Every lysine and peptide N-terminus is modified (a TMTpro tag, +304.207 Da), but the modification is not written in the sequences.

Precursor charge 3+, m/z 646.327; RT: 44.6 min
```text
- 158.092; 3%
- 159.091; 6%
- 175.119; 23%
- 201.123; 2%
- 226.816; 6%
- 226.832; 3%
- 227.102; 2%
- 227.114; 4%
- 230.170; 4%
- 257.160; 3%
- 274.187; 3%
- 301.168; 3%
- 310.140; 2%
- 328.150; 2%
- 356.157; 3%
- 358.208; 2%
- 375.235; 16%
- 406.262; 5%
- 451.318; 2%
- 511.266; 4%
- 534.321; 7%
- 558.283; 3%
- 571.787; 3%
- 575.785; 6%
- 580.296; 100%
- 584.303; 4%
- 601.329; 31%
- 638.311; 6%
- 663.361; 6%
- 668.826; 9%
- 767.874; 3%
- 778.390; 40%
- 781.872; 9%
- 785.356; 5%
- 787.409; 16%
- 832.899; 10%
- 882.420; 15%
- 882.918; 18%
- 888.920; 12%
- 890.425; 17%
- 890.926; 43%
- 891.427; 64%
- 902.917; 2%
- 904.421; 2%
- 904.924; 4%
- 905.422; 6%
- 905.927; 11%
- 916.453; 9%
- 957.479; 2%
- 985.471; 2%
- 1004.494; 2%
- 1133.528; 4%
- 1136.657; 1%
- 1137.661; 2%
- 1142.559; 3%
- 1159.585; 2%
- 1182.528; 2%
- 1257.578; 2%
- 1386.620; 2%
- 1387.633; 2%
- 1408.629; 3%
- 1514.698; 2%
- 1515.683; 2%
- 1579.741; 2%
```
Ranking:
1. TQEDSREWPETVR	near certain
Molecular formula: C76[13C]7H130N22[15N]2O29; Explained intensity: 56%; Bond coverage: 10 of 12; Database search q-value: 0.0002; Residues whose order the peaks leave open: S5-R6, P9-E10
Peak annotations: 175.119: y1, 274.187: y2, 375.235: y3, 601.329: y5, 301.168: y5^2, 787.409: y6, 916.453: y7, 1159.585: y9, 580.296: y9^2, 406.262: b1, 534.321: b2, 663.361: b3, 778.390: b4, 511.266: b6^2, 575.785: b7^2, 668.826: b8^2, 781.872: b10^2, 158.092: y1-NH3, 257.160: y2-NH3, 358.208: y3-NH3, 584.303: y5-NH3, 1142.559: y9-NH3, 571.787: y9-NH3^2, 1257.578: y10-NH3, 1386.620: y11-NH3, 1514.698: y12-NH3, 1004.494: b6-NH3, 1133.528: b7-NH3, 201.123: TV internal, 227.102: PE internal, 310.140: PET-H2O internal, 328.150: PET internal, 159.091: imm. W, 1387.633: y11-NH3 13C

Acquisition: Cleavage enzyme: trypsin. Acquisition was done on Orbitrap Fusion Lumos.